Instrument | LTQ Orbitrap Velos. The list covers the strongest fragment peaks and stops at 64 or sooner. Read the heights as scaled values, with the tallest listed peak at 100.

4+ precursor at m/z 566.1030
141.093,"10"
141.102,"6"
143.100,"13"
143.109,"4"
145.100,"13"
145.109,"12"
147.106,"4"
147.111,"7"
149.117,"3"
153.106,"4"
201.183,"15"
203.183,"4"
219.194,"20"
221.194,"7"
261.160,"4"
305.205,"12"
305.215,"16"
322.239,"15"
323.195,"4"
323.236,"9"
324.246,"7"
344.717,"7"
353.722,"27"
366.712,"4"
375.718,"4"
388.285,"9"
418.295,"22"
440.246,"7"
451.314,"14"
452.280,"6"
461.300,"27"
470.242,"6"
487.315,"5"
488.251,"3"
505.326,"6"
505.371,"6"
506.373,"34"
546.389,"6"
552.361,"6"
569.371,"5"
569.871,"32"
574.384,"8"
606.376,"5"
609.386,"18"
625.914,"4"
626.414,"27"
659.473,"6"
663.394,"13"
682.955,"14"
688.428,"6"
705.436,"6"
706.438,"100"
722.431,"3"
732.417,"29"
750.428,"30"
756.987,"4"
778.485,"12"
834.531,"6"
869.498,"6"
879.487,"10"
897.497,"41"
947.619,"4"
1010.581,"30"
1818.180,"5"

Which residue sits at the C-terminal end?
Lysine [K].

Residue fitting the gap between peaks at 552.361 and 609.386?
For a gap of 57.025, the match is glycine (G), with residue mass 57.021.

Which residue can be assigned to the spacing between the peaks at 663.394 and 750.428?
The difference is 87.034, which corresponds to serine (S), residue mass 87.032.

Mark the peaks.
y1	451.314
y2	552.361
y3	609.386
y4	706.438
y4²⁺	353.722
y5²⁺	569.871
y6²⁺	626.414
y7²⁺	682.955
b1	418.295
b2	505.326
b3	606.376
b4	663.394
b5	750.428
b6	897.497
b7	1010.581
b9²⁺	778.485
y4-H2O	688.428
y4-H2O²⁺	344.717
b2-H2O	487.315
b5-H2O	732.417
b6-H2O	879.487
a5	722.431
a6	869.498
int FL	261.160
int IK[iTRAQ8plex]	546.389
int LIK[iTRAQ8plex]	659.473
tag ion	305.215

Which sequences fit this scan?
1) [iTRAQ8plex]-ISTGSFLIK[iTRAQ8plex]PGTK[iTRAQ8plex]	near certain, 99%

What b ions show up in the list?
b1, b2, b3, b4, b5, b6, b7 and b9.

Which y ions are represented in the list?
y1, y2, y3, y4, y5, y6 and y7.

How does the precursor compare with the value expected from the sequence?
The calculated value is m/z 566.1053, and the resulting error is -4.1 ppm.